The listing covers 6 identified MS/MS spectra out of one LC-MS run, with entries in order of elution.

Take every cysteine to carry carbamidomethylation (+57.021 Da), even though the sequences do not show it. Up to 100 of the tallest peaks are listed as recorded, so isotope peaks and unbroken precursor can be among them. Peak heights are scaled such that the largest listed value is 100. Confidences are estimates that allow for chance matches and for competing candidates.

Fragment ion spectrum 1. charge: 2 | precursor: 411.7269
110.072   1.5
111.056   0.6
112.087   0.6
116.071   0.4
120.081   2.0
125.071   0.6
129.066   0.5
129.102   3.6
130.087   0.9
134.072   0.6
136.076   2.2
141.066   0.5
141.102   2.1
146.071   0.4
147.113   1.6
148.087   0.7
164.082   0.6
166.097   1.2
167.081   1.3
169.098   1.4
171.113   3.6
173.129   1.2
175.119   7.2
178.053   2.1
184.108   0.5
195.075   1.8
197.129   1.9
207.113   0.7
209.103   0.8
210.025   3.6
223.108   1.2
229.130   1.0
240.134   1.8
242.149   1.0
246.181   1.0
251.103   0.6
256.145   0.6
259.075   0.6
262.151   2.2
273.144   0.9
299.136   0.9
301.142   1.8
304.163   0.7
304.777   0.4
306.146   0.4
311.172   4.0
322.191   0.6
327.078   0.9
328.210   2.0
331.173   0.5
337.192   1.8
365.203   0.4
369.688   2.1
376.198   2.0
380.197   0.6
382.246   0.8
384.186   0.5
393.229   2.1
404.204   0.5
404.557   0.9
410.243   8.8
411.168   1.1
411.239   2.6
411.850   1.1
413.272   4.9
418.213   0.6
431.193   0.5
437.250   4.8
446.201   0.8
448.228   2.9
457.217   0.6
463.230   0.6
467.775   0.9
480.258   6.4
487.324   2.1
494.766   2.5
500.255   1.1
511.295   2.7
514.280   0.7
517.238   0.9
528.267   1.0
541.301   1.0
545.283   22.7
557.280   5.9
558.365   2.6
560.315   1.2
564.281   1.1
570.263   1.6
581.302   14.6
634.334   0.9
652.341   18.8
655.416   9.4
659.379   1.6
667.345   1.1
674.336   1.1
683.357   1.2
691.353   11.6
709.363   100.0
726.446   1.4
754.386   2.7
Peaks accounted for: 175.119 is y1 | 393.229 is y3 | 480.258 is y4 | 581.302 is y5 | 652.341 is y6 | 709.363 is y7 | 171.113 is b2 | 242.149 is b3 | 229.130 is y2-NH3 | 376.198 is y3-NH3 | 463.230 is y4-NH3 | 564.281 is y5-NH3 | 634.334 is y6-H2O | 691.353 is y7-H2O | 129.066 is internal GA | 306.146 is internal SFA | 112.087 is imm. R-NH3 | 120.081 is imm. F
Top hit: IGATSFAR 99%
PTMs: none | Explained intensity: 53% | Cleavages seen: 6 of 7 | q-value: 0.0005

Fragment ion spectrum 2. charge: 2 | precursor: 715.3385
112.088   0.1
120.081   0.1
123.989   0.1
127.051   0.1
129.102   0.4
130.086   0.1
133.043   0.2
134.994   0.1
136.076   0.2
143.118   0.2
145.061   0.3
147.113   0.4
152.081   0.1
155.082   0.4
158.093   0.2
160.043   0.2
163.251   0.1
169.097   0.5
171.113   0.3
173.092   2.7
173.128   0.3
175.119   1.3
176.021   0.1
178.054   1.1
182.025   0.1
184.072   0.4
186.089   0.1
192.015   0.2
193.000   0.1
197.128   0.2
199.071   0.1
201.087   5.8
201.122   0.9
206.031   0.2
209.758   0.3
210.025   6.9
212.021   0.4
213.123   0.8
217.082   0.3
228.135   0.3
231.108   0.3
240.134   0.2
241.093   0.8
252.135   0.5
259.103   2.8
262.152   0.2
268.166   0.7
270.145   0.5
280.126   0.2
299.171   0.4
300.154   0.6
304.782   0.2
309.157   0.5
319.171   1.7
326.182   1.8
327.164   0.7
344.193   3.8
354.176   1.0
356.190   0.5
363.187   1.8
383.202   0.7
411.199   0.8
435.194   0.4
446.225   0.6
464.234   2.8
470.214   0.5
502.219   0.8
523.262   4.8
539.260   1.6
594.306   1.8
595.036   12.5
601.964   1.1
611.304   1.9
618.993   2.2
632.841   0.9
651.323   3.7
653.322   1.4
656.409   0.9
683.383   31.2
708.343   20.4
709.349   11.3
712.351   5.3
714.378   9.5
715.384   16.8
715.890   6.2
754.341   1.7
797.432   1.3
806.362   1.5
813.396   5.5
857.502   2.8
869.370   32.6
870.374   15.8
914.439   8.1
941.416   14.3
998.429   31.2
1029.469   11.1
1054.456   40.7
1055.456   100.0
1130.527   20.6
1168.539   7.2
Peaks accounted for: 147.113 is y1 | 363.187 is y3 | 464.234 is y4 | 611.304 is y5 | 712.351 is y6 | 813.396 is y7 | 914.439 is y8 | 1029.469 is y9 | 1130.527 is y10 | 201.087 is b2 | 300.154 is b3 | 129.102 is y1-H2O | 130.086 is y1-NH3 | 446.225 is y4-H2O | 173.092 is a2 | 120.081 is imm. F
Top hit: AEVTDTTTFTSEK 99%
PTMs: none | Explained intensity: 14% | Cleavages seen: 10 of 12 | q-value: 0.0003

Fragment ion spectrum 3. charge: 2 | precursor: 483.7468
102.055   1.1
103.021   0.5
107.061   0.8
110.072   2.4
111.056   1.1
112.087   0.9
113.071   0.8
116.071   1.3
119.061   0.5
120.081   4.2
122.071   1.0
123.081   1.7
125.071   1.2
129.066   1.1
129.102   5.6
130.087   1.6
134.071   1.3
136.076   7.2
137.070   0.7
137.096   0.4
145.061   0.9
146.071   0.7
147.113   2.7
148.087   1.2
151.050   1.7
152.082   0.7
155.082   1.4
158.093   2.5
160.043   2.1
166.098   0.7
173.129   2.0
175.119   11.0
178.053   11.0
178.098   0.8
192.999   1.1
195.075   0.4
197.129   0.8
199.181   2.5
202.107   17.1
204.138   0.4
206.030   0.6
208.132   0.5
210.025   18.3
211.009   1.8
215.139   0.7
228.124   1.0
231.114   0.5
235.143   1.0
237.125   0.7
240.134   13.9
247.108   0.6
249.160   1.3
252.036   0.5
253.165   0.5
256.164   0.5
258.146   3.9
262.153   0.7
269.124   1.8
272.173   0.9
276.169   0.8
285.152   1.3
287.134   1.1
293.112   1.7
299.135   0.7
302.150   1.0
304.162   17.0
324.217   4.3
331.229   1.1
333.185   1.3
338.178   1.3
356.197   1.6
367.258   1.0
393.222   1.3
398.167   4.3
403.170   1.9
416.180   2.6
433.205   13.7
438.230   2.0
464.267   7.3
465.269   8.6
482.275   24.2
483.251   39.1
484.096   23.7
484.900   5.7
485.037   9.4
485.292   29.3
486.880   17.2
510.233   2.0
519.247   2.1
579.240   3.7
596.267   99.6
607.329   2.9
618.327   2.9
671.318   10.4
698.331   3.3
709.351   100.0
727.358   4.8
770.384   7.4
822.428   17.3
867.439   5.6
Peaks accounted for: 175.119 is y1 | 304.162 is y2 | 433.205 is y3 | 596.267 is y4 | 709.351 is y5 | 822.428 is y6 | 145.061 is b2 | 258.146 is b3 | 158.093 is y1-NH3 | 287.134 is y2-NH3 | 416.180 is y3-NH3 | 579.240 is y4-NH3 | 240.134 is b3-H2O | 293.112 is internal YE | 102.055 is imm. E | 112.087 is imm. R-NH3 | 136.076 is imm. Y
Top hit: GSLLYEER 99%
PTMs: none | Explained intensity: 47% | Cleavages seen: 6 of 7 | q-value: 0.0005

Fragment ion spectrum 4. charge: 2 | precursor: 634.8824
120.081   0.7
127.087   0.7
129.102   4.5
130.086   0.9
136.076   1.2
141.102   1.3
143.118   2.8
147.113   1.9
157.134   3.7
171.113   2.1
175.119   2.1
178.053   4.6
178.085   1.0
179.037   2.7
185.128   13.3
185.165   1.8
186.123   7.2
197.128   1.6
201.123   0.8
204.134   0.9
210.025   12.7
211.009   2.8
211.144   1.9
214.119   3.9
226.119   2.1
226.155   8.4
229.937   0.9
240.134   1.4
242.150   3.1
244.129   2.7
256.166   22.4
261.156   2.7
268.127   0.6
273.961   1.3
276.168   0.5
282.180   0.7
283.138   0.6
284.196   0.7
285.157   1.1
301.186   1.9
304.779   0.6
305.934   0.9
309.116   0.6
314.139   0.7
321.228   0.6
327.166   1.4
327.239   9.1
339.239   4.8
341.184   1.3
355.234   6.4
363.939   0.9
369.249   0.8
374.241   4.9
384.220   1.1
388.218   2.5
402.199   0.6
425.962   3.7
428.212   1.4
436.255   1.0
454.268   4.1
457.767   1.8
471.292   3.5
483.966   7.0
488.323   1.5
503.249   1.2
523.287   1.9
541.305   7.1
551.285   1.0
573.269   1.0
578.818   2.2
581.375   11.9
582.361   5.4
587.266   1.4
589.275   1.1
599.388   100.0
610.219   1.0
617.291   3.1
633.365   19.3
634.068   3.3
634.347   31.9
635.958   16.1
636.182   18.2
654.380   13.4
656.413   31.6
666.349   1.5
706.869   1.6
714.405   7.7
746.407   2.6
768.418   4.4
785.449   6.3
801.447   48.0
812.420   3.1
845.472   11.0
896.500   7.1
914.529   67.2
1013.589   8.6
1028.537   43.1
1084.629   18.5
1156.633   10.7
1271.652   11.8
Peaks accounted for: 147.113 is y1 | 261.156 is y2 | 374.241 is y3 | 599.388 is y5 | 801.447 is y7 | 914.529 is y8 | 457.767 is y8(2+) | 1013.589 is y9 | 1084.629 is y10 | 185.128 is b2 | 256.166 is b3 | 355.234 is b4 | 129.102 is y1-H2O | 130.086 is y1-NH3 | 244.129 is y2-NH3 | 582.361 is y5-NH3 | 157.134 is a2 | 327.239 is a4 | 143.118 is internal AV-CO | 171.113 is internal AV | 201.123 is internal IS | 226.155 is internal PK | 242.150 is internal AAV | 284.196 is internal AVI | 339.239 is internal PKL | 341.184 is internal DPK | 428.212 is internal SDPK | 454.268 is internal DPKL
Top hit: LAAVISDPKLNK 99%
PTMs: none | Explained intensity: 49% | Cleavages seen: 8 of 11 | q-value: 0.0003

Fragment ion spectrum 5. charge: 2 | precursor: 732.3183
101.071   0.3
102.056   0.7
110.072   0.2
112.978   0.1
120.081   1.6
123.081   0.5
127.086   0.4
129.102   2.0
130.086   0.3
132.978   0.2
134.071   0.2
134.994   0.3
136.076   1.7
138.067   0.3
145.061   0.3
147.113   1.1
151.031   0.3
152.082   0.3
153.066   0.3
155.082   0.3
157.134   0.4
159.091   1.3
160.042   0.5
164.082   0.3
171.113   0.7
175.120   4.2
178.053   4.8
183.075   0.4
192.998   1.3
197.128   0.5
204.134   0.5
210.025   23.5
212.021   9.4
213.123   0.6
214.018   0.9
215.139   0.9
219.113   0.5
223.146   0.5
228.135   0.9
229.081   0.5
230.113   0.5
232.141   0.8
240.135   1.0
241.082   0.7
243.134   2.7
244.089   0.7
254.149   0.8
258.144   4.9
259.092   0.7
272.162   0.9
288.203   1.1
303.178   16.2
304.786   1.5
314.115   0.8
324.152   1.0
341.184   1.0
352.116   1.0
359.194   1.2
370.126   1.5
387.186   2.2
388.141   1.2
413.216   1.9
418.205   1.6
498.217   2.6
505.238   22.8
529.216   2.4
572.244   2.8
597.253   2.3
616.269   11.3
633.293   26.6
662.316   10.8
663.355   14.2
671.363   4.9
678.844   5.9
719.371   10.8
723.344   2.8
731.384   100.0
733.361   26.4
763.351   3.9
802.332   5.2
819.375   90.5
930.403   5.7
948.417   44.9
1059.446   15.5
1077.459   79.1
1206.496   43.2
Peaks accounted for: 175.120 is y1 | 232.141 is y2 | 303.178 is y3 | 418.205 is y4 | 505.238 is y5 | 633.293 is y6 | 819.375 is y7 | 948.417 is y8 | 1077.459 is y9 | 1206.496 is y10 | 145.061 is b2 | 258.144 is b3 | 387.186 is b4 | 616.269 is y6-NH3 | 930.403 is y8-H2O | 1059.446 is y9-H2O | 240.135 is b3-H2O | 498.217 is b5-H2O | 359.194 is a4 | 171.113 is internal GL | 215.139 is internal LE-CO | 241.082 is internal EE-H2O | 243.134 is internal LE | 259.092 is internal EE | 101.071 is imm. Q | 102.056 is imm. E | 159.091 is imm. W
Top hit: SGLEEEWQSDAGR 90%
PTMs: none | Explained intensity: 59% | Cleavages seen: 11 of 12 | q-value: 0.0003

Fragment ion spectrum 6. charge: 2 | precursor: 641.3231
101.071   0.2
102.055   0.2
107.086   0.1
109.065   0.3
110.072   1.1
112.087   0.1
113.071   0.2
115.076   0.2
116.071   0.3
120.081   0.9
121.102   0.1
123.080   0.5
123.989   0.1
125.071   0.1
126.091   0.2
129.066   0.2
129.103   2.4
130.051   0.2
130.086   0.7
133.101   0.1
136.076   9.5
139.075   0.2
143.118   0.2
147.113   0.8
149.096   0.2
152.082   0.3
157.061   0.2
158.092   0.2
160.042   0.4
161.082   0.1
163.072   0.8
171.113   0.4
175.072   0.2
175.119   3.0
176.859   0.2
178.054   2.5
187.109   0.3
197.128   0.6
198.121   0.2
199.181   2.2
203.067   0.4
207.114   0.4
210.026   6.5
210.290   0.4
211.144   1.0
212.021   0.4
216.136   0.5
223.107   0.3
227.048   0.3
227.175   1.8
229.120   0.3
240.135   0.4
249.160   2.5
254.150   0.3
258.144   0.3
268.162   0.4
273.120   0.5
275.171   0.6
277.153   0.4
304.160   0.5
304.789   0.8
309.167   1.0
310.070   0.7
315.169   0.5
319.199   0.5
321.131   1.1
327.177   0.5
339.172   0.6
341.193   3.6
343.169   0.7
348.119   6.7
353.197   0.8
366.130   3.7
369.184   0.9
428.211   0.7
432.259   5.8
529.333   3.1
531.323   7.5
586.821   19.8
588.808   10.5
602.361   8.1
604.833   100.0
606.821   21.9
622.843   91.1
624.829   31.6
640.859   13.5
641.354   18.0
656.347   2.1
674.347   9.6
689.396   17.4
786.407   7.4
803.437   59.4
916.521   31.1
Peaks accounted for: 175.119 is y1 | 432.259 is y4 | 531.323 is y5 | 602.361 is y6 | 689.396 is y7 | 803.437 is y8 | 916.521 is y9 | 203.067 is b2 | 366.130 is b3 | 158.092 is y1-NH3 | 786.407 is y8-NH3 | 348.119 is b3-H2O | 175.072 is a2 | 240.135 is internal SAV-H2O | 258.144 is internal SAV | 273.120 is internal NSA | 315.169 is internal LNS | 112.087 is imm. R-NH3 | 136.076 is imm. Y
Top hit: DSYLNSAVSAVR 99%
PTMs: none | Explained intensity: 31% | Cleavages seen: 8 of 11 | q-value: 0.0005

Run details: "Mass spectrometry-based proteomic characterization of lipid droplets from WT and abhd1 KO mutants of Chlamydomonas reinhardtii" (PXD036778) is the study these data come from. The analysed material came from Chlamydomonas reinhardtii. Lipid droplets were isolated from nitrogen-starved Chlamydomonas reinhardtii wild type and two abhd1 insertional knockout mutants. Label-free proteomics compares the LD protein composition between the mutants and wild type, with three replicates each. Sample details: material: isolated lipid droplets; treatment: nitrogen starvation; genotype: abhd1-2 knockout. Proteins were proteolysed with trypsin. Analysis was carried out on Q Exactive HF.